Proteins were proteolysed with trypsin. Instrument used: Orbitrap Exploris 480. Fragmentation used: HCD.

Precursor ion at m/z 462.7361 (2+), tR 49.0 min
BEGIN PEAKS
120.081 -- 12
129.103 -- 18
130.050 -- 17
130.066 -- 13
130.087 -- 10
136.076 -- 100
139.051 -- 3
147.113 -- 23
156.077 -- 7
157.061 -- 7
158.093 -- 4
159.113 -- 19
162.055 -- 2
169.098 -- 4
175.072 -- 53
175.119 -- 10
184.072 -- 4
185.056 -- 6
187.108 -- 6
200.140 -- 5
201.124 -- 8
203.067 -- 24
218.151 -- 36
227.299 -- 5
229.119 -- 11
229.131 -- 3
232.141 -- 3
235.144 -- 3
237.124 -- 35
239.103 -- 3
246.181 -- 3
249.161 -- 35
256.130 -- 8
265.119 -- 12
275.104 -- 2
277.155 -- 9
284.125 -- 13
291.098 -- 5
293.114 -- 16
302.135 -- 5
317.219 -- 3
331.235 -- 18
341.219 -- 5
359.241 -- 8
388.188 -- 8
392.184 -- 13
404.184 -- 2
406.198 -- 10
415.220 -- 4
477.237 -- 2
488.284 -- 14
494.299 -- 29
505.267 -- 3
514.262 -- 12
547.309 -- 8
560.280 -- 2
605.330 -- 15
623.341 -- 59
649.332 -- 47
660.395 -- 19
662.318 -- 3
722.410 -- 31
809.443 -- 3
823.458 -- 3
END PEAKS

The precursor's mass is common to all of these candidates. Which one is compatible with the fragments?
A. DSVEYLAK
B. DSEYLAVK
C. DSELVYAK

Selected: A, DSVEYLAK.

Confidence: very high, 99%
Peak annotations:
y(1)-H2O	129.10
y(1)-NH3	130.09
immonium Y	136.08
y(1)	147.11
SV-CO internal	159.11
SV-H2O internal	169.10
a(2)	175.07
b(2)-H2O	185.06
SV internal	187.11
y(2)-H2O	200.14
y(2)-NH3	201.12
b(2)	203.07
y(2)	218.15
VE internal	229.12
YL-CO internal	249.16
EY-CO internal	265.12
EY-H2O internal	275.10
YL internal	277.16
b(3)-H2O	284.13
EY internal	293.11
b(3)	302.14
y(3)	331.24
EYL-H2O internal	388.19
VEY internal	392.18
EYL internal	406.20
EYLA internal	477.24
y(4)	494.30
VEYL internal	505.27
y(5)-H2O	605.33
y(5)	623.34
y(6)	722.41
y(7)	809.44